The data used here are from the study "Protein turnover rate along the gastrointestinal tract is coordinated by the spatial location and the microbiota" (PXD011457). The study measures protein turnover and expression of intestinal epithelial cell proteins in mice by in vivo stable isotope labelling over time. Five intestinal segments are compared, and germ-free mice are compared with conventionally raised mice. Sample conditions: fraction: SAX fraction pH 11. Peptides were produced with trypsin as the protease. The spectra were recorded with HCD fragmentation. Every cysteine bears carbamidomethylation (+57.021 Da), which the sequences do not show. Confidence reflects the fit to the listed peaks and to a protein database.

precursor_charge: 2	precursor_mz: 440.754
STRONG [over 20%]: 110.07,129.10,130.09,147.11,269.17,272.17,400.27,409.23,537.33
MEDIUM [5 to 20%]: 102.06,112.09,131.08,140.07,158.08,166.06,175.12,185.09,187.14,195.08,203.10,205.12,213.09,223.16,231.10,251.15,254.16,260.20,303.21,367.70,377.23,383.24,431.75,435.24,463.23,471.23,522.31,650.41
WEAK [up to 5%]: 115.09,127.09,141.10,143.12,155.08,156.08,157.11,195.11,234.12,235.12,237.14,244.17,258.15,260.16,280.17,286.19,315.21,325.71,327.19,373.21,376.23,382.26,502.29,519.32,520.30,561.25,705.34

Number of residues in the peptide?
Residues: 7.

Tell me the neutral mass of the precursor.
Applying (m/z − 1.00728) × 2 yields 879.493 Da.

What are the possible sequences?
ETIHPRK
ID confidence: confident

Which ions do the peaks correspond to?
110.07	imm H
400.27	y3
129.10	y1-H2O
537.33	y4
269.17	y4²⁺
130.09	y1-NH3
147.11	y1
254.16	internal PR
213.09	b2-H2O
650.41	y5
383.24	y3-NH3
203.10	a2
231.10	b2
303.21	y2
463.23	b4-H2O
367.70	b6²⁺
431.75	precursor-H2O²⁺
251.15	internal IH
223.16	internal IH-CO
102.06	a1
112.09	imm R-NH3
325.71	y5²⁺
382.26	y3-H2O
376.23	y6²⁺
520.30	y4-NH3
235.12	internal HP
519.32	y4-H2O
286.19	y2-NH3

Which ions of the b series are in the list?
b2 and b6.

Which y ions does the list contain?
y1, y2, y3, y4, y5 and y6.

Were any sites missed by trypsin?
1: after R6.